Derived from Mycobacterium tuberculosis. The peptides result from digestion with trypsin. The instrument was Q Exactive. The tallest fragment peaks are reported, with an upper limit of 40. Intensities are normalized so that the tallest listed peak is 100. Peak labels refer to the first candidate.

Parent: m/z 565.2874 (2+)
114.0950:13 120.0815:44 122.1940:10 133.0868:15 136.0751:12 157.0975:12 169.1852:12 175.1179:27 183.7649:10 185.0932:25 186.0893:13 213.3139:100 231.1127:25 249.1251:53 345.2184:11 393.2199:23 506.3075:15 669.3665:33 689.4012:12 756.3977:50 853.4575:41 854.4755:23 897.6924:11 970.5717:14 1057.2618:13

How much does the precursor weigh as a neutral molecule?
Subtract 1.00728 from the m/z and multiply the result by 2: 1128.560 Da.

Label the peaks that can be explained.
175.1179  y1 +R
393.2199  y3 +AF
506.3075  y4 +I
669.3665  y5 +Y
756.3977  y6 +S
853.4575  y7 +P
249.1251  a2
120.0815  imm F
136.0751  imm Y

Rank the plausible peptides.
#1 EFPSYIAFR (99%)